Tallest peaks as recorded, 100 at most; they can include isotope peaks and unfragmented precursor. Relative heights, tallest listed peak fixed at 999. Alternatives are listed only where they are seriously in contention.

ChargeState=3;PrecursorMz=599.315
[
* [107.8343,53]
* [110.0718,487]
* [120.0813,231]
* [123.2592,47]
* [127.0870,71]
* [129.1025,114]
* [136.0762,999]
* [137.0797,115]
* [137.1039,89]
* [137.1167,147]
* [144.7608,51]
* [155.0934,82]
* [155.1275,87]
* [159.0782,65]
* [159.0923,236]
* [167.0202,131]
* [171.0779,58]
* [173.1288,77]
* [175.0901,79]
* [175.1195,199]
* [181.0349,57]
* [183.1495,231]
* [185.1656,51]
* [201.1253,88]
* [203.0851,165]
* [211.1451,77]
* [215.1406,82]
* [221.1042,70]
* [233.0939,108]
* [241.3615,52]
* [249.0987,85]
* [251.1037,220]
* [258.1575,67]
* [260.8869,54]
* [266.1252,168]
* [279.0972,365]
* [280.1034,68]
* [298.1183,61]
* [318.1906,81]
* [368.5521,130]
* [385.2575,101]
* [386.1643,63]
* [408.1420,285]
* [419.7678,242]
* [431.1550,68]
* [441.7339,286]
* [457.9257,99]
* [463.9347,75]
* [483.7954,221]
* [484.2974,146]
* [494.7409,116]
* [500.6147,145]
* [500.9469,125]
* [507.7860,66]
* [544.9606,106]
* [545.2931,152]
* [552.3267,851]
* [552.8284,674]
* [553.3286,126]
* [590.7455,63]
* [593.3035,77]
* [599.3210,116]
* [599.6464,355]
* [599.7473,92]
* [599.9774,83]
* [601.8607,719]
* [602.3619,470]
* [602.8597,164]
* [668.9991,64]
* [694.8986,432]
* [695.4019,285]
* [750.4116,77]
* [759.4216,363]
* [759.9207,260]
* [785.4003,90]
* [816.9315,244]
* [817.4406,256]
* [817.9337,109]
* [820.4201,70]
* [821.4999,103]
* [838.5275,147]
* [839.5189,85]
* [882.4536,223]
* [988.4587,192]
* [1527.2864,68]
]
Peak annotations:
Y immonium 136.0762
y9++ 552.3267
y10++ 601.8607
y9++ isotope 552.8284
H immonium 110.0718
y10++ isotope 602.3619
y11++ 694.8986
b2 279.0972
y12++ 759.4216
b3 408.1420
y11++ isotope 695.4019
y12++ isotope 759.9207
y13++ isotope 817.4406
y13++ 816.9315
y7++ 419.7678
W immonium 159.0923
internal-PI-CO 183.1495
y8++ 483.7954
a2 251.1037
y1 175.1195
internal-HQ 266.1252
y10++ 2nd isotope 602.8597
y13+++ isotope 545.2931
y7 838.5275
y8++ isotope 484.2974
y9++ 2nd isotope 553.3286
Y immonium isotope 137.0797
y13+++ 544.9606
y7-NH3 821.4999
y3 385.2575
internal-VT 201.1253
internal-VT-CO 173.1288
precursor-H2O+++ 593.3035
internal-PI 211.1451
y12-H2O++ 750.4116
b2 isotope 280.1034
internal-DEW 431.1550
internal-TR 258.1575
First choice: YDEWVHQPVTRPIR 0.99
Mods: none | Share of listed intensity explained: 67% | Source protein: Fatty acid 2-hydroxylase (FA2H, Q7L5A8) | Position in protein: 141-154 | Precursor neutral mass: 1794.923 Da | Residues the ladder does not order: P8-R11, P12-I13

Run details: Sample organism: Homo sapiens. Sample details: strain: SNU-16; material: cells; health: stomach cancer; fraction: fraction 6. Protein digestion was performed with trypsin. Measured on Q Exactive (HCD).